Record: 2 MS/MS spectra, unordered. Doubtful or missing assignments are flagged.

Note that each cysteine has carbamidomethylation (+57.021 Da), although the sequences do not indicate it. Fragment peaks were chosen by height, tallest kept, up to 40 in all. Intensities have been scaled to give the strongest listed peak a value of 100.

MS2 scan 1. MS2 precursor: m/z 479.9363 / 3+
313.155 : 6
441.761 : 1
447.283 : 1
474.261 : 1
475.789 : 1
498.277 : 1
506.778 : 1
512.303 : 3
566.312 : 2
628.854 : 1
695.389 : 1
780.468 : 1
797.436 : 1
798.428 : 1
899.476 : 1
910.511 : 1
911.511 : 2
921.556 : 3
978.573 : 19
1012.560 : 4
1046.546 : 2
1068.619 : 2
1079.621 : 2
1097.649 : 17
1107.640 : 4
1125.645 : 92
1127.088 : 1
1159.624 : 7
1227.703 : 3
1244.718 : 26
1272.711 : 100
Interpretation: KHTGGK[hydroxyisobutyryl]ILGFFF
P(correct): 0.20
Other contenders: K[hydroxyisobutyryl]HTGGKILGFFF (0.15)
Precursor neutral mass: 1436.787 Da
Interpreted peaks (best match): y2 313.155, parent-NH3+++ 474.261, b6 695.389, b8 921.556, b9 978.573, a10 1097.649, b10-H2O 1107.640, b10 1125.645, a11 1244.718, b11 1272.711

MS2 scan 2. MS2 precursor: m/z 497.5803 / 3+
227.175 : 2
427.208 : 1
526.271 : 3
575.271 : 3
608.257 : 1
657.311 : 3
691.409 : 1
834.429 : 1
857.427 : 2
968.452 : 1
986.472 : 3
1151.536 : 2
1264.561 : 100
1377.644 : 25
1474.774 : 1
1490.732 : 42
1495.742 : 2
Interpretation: LIDYEK[Lactyl]MVDHR
P(correct): 0.90
Other contenders: none close
Formula: C65H103N17O21S; Precursor neutral mass: 1489.719 Da; Order not shown by the fragments: D9-R11
Interpreted peaks: b2 227.175, y3 427.208, y4 526.271, y8++ 575.271, internal DYEK[Lactyl] 608.257, y5 657.311, b6 834.429, y6 857.427, y7-H2O 968.452, y7 986.472, y9 1264.561, y10 1377.644, parent 1490.732

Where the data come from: Organism: Mus musculus. Proteins were proteolysed with trypsin. The mass spectrometer used for acquisition was timsTOF Pro. Peaks come from MaxQuant's processed lists, in which most multiply charged fragments are given as 1+.